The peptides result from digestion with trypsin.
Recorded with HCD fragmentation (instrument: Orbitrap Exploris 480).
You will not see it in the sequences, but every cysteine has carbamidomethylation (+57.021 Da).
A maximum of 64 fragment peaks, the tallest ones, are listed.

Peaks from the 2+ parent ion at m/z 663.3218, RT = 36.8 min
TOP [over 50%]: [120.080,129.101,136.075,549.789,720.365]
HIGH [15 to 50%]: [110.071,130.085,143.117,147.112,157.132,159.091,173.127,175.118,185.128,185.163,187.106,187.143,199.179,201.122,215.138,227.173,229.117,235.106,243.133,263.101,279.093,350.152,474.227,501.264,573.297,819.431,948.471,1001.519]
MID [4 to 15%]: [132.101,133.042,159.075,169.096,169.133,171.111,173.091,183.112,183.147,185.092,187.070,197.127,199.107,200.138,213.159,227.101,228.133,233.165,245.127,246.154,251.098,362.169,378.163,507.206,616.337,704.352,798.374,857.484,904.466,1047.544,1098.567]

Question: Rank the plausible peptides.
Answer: YDVEVFVPSDR, very high

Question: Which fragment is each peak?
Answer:
175.118	y(1)
474.227	y(4)
573.297	y(5)
720.365	y(6)
819.431	y(7)
948.471	y(8)
1047.544	y(9)
279.093	b(2)
378.163	b(3)
507.206	b(4)
251.098	a(2)
120.080	immonium F
136.075	immonium Y

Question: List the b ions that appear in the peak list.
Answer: b2, b3 and b4.

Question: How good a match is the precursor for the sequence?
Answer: The calculated value is m/z 663.3222, and the resulting error is -0.7 ppm.

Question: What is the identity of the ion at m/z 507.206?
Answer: m/z 507.206 is identified as b(4), representing the first 4 residues (YDVE), charge 1+.

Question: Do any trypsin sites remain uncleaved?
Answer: No.